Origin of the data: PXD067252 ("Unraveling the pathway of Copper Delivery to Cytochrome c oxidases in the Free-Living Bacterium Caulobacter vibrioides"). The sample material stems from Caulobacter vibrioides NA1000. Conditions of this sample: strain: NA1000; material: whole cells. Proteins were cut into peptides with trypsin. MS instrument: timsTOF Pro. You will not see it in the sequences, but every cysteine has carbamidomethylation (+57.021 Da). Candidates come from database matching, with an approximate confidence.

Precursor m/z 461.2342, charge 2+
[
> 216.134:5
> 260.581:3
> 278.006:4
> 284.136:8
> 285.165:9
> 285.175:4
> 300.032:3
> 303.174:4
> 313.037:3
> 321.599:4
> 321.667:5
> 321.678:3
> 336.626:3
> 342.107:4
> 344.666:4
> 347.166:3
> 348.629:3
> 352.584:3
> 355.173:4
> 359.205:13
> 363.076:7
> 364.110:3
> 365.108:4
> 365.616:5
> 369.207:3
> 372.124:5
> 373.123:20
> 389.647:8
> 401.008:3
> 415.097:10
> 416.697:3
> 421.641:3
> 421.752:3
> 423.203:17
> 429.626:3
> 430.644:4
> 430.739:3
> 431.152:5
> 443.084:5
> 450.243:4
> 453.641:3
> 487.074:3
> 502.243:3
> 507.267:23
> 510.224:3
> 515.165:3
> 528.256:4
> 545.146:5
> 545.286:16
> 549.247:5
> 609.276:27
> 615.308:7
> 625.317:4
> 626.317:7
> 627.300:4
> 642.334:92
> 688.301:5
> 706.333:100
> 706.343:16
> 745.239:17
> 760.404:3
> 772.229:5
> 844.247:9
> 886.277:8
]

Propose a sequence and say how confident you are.
1. SKPWM[Oxidation]TR	highly likely

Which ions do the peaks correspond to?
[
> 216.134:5 [b2]
> 260.581:3 [?]
> 278.006:4 [?]
> 284.136:8 [?]
> 285.165:9 [?]
> 285.175:4 [?]
> 300.032:3 [?]
> 303.174:4 [?]
> 313.037:3 [?]
> 321.599:4 [?]
> 321.667:5 [?]
> 321.678:3 [?]
> 336.626:3 [?]
> 342.107:4 [?]
> 344.666:4 [y5-H2O 2+]
> 347.166:3 [?]
> 348.629:3 [?]
> 352.584:3 [?]
> 355.173:4 [?]
> 359.205:13 [y3-CH4SO]
> 363.076:7 [?]
> 364.110:3 [?]
> 365.108:4 [?]
> 365.616:5 [?]
> 369.207:3 [?]
> 372.124:5 [?]
> 373.123:20 [?]
> 389.647:8 [?]
> 401.008:3 [?]
> 415.097:10 [?]
> 416.697:3 [?]
> 421.641:3 [?]
> 421.752:3 [?]
> 423.203:17 [y3]
> 429.626:3 [?]
> 430.644:4 [?]
> 430.739:3 [?]
> 431.152:5 [?]
> 443.084:5 [?]
> 450.243:4 [?]
> 453.641:3 [?]
> 487.074:3 [?]
> 502.243:3 [?]
> 507.267:23 [?]
> 510.224:3 [?]
> 515.165:3 [?]
> 528.256:4 [?]
> 545.146:5 [?]
> 545.286:16 [y4-CH4SO]
> 549.247:5 [?]
> 609.276:27 [y4]
> 615.308:7 [?]
> 625.317:4 [?]
> 626.317:7 [?]
> 627.300:4 [?]
> 642.334:92 [y5-CH4SO]
> 688.301:5 [?]
> 706.333:100 [y5]
> 706.343:16 [?]
> 745.239:17 [?]
> 760.404:3 [?]
> 772.229:5 [?]
> 844.247:9 [?]
> 886.277:8 [?]
]

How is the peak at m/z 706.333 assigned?
At m/z 706.333 the ion is y5, which denotes the last 5 residues (PWMTR), charge 1+.

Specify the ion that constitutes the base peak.
The m/z 706.333 peak is y5, meaning the last 5 residues (PWMTR), charge 1+.

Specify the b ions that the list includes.
b2.

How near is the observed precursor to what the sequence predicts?
Calc. m/z 461.2342, error 0.0 ppm.